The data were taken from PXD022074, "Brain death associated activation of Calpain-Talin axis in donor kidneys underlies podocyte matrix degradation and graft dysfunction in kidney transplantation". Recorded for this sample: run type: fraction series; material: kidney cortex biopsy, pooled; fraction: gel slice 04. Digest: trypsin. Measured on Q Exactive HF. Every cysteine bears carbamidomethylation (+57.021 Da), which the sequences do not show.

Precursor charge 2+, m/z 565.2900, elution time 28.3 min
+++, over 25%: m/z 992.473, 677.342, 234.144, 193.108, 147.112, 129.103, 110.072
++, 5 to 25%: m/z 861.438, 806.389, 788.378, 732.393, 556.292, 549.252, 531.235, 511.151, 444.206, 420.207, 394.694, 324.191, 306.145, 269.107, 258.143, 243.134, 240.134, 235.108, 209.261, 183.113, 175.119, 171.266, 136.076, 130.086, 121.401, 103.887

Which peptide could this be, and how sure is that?
(pyro)-QVLEKEGESK
Estimated confidence: confident, 99%
Other contenders: -

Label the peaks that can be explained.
{"y1": 147.11, "y2": 234.14, "y4": 420.21, "y5": 549.25, "y6": 677.34, "y7": 806.39, "b3": 324.19, "y1-18": 129.10, "y1-17": 130.09, "y5-18": 531.24, "y7-18": 788.38, "y7-18(2+)": 394.69, "a2": 183.11, "int(EKEG)": 444.21}

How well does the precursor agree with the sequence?
With a calculated m/z of 565.2904, the error comes to -0.7 ppm.

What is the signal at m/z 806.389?
Ion: y7. m/z: 806.389. Corresponds to the last 7 residues (EKEGESK), charge 1+.